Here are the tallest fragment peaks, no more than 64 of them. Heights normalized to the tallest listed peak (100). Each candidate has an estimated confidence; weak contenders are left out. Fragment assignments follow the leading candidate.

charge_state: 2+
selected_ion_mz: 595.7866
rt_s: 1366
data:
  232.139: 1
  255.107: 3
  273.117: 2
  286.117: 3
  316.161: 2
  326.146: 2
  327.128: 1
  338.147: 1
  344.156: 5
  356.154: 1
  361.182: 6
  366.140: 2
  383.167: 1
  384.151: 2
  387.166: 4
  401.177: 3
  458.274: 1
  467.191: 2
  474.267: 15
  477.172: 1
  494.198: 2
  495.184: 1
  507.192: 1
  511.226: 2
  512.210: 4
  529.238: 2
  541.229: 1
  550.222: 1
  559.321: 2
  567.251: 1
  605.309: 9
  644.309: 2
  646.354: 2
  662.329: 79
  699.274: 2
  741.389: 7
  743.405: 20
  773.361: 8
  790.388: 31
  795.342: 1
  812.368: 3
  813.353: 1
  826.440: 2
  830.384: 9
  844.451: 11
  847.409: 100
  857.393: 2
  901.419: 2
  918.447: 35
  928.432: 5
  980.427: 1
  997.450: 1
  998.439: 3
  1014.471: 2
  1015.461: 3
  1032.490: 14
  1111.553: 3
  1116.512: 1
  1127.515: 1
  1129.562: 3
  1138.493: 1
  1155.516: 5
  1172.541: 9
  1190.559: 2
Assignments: 232.139 y2+; 361.182 y3+; 474.267 y4+; 605.309 y5+; 662.329 y6+; 790.388 y7+; 847.409 y8+; 918.447 y9+; 1032.490 y10+; 273.117 b3+; 344.156 b4+; 401.177 b5+; 529.238 b6+; 830.384 b9+; 773.361 y7-NH3+; 901.419 y9-NH3+; 1014.471 y10-H2O+; 1015.461 y10-NH3+; 1116.512 y11-NH3+; 255.107 b3-H2O+; 326.146 b4-H2O+; 327.128 b4-NH3+; 383.167 b5-H2O+; 384.151 b5-NH3+; 511.226 b6-H2O+; 512.210 b6-NH3+; 812.368 b9-H2O+; 813.353 b9-NH3+; 998.439 b11-H2O+; 316.161 a4+; 1190.559 prec+
What it could be: {"GTNAGQGMLEGR": 0.99}
Modifications: none | Molecular formula: C46H79N17O18S | Monoisotopic mass: 1189.5510 Da | Precursor mass error: +6.4 ppm | Share of listed intensity explained: 77% | Neutral mass: 1189.559 Da

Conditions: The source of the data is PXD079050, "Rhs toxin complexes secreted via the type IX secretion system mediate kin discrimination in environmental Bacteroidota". Derived from Chryseobacterium nematophagum. The sample: material: culture supernatant (secreted proteins); genotype: wild type; time: overnight culture; extract: TCA precipitation. Proteolytic enzyme: trypsin. Instrument | timsTOF HT.